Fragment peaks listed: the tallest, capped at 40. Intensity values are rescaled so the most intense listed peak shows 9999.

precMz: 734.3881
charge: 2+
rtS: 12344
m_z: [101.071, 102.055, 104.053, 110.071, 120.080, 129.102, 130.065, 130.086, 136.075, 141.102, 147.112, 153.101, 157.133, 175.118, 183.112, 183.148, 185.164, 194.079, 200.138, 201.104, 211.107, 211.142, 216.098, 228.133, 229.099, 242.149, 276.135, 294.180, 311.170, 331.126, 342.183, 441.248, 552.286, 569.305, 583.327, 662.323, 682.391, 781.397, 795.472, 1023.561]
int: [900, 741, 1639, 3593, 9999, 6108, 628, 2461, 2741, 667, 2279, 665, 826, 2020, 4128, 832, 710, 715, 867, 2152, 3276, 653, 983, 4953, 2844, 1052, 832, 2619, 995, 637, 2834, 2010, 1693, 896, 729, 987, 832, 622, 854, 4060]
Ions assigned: y1 +K 147.112, y2 +F 294.180, y3 +F 441.248, y4 +Q 569.305, y5 +L 682.391, y6 +L 795.472, y8 +PM 1023.561, b2 +LN 228.133, y1-H2O 129.102, y1-NH3 130.086, b2-NH3 211.107, b3-H2O 311.170, a2 200.138, int PM-CO 201.104, int NT 216.098, int PM 229.099, int LQ 242.149, int QF 276.135, int NTD 331.126, int PML 342.183, int PMLLQ 583.327, imm. Q 101.071, imm. M 104.053, imm. F 120.080
Best hit: LNTDPMLLQFFK as its M+1 isotope (90%)
Mods: none
Monoisotopic mass: 1465.7639 Da
Intensity explained: 72%
Backbone bonds with an ion: 8 of 11
From protein: Ubiquitin carboxyl-terminal hydrolase 7 (USP7, Q93009)
Observed mass: 1466.762 Da (M+1 peak)

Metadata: Derived from Homo sapiens. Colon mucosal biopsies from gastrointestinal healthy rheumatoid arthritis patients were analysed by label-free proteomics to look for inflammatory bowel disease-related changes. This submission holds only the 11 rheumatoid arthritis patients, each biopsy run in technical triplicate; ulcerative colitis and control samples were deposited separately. The sample: material: colon mucosa biopsy; clinical group: rheumatoid arthritis, gastrointestinal healthy; method: label-free LC-MS/MS, Q Exactive Plus, positive DDA. The digesting enzyme was trypsin. How were the ions fragmented? By HCD.